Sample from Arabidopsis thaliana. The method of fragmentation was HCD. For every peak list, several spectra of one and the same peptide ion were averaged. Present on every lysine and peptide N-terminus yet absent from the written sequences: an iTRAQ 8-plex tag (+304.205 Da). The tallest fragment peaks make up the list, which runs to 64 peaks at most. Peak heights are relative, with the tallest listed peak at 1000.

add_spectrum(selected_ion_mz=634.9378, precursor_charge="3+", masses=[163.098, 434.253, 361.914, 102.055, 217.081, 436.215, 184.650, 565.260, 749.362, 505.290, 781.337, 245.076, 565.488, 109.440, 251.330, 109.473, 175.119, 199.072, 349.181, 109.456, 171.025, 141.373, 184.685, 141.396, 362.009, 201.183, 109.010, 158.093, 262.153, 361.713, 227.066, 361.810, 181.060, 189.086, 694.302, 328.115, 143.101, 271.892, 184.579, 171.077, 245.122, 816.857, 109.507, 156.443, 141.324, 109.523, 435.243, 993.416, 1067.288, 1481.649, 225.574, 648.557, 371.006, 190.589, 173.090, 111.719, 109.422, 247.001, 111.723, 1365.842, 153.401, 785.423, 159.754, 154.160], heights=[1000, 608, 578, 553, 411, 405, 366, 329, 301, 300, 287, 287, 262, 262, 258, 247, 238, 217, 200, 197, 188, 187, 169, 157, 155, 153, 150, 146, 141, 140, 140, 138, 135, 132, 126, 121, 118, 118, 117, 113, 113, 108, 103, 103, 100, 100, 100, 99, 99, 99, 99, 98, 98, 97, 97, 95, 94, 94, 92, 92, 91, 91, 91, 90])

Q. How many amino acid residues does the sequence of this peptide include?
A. Residues: 14.

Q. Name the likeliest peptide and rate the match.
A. {"EAEDEDESEESSSR": "99%"}

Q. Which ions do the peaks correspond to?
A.
175.119: y1
262.153: y2
349.181: y3
436.215: y4
565.260: y5
694.302: y6
781.337: y7
434.253: b1
505.290: b2
749.362: b4
993.416: b6
158.093: y1-NH3
245.122: y2-NH3
102.055: immonium E